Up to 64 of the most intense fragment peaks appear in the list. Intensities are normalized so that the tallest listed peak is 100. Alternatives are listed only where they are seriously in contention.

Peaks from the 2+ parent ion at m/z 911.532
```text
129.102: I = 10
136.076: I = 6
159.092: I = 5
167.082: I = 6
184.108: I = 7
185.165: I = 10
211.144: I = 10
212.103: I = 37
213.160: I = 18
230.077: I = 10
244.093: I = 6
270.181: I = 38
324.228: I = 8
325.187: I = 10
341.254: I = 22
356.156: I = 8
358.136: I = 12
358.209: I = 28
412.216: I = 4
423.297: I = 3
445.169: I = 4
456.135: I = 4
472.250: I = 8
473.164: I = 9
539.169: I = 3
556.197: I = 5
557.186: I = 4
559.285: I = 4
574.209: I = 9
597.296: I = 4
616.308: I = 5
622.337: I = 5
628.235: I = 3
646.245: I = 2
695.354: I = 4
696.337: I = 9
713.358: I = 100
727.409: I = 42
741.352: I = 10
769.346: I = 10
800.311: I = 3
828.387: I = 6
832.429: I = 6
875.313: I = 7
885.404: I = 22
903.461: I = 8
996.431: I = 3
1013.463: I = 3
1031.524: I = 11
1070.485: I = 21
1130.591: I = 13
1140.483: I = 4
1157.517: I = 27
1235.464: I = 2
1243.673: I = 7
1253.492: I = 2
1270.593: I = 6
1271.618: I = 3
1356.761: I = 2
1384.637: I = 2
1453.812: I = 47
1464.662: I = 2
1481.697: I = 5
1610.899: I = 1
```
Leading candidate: VLGVPIIVQASQAEKNR - 99%
Matched intensity: 31%
Bond coverage: 9 of 16
Protein: RNA-binding protein 39 (Rbm39, Q8VH51)
Residues: 218-234
Species: Mus musculus
Observed mass: 1821.049 Da
Residues whose order the peaks leave open: V1-L2, S11-R17
Labelled peaks: a2 185.165, b2 213.160, b3 270.181, int PII 324.228, int VPII 423.297, y11^2 622.337, y13^2 727.409, y7 832.429, y8 903.461, y9 1031.524, y10 1130.591, y11 1243.673, y12 1356.761, y13 1453.812
Likely co-fragmented peptide: NDQDTWDYTNPNLSGQGDPGSNPNK, 3+, precursor 912.06. Ions: b2 230.077, b3 358.136, y3 358.209, y4 472.250, b4 473.164, y5 559.285, b5 574.209, y6 616.308, y7 713.358, y8 828.387, b7 875.313, y9 885.404, y10 1013.463, y11 1070.485, y12 1157.517, y13 1270.593, y14 1384.637, y15 1481.697

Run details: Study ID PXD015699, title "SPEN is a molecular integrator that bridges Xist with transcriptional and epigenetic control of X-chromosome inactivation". The sample material stems from Mus musculus. Sample conditions: material: nuclear extract; extract: GFP-trap immunoprecipitate. Protease used: trypsin. Instrument used: Q Exactive HF-X. Fragmentation used: HCD.